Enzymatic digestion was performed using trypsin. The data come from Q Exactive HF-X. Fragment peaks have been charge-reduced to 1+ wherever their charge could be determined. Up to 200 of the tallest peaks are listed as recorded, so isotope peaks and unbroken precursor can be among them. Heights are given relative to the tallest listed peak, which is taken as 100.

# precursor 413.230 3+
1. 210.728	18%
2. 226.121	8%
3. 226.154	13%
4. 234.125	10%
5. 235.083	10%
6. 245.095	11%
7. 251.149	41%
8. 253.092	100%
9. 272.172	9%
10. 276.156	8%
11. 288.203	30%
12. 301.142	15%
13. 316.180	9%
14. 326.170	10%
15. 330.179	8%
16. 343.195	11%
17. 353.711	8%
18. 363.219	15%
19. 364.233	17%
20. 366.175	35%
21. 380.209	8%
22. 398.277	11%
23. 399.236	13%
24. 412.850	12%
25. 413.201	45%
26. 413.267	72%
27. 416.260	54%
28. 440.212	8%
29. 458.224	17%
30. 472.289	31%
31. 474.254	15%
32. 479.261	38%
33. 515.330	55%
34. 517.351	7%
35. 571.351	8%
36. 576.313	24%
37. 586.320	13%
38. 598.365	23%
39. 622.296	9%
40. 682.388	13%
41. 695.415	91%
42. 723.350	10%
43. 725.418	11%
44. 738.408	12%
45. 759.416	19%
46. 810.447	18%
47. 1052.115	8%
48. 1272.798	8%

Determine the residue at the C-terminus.
Residue: arginine (R).

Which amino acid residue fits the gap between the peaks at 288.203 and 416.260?
The difference is 128.057, which corresponds to glutamine (Q), residue mass 128.059.

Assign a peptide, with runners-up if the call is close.
- ILHDPM(ox)VQLR (0.95)
- IHLDPM(ox)VQLR (0.05)
The order of two neighbouring residues is in doubt.

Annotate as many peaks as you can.
288.203 (y2), 416.260 (y3), 515.330 (y4), 759.416 (y6), 380.209 (y6^2), 364.233 (b3), 479.261 (b4), 576.313 (b5), 723.350 (b6), 399.236 (y3-NH3), 598.365 (y5-CH4SO), 695.415 (y6-CH4SO), 810.447 (y7-CH4SO), 366.175 (internal-LHD)

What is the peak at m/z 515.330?
m/z 515.330 represents y4, namely the last 4 residues (VQLR), charge 1+.

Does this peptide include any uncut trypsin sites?
Missed cleavages: none.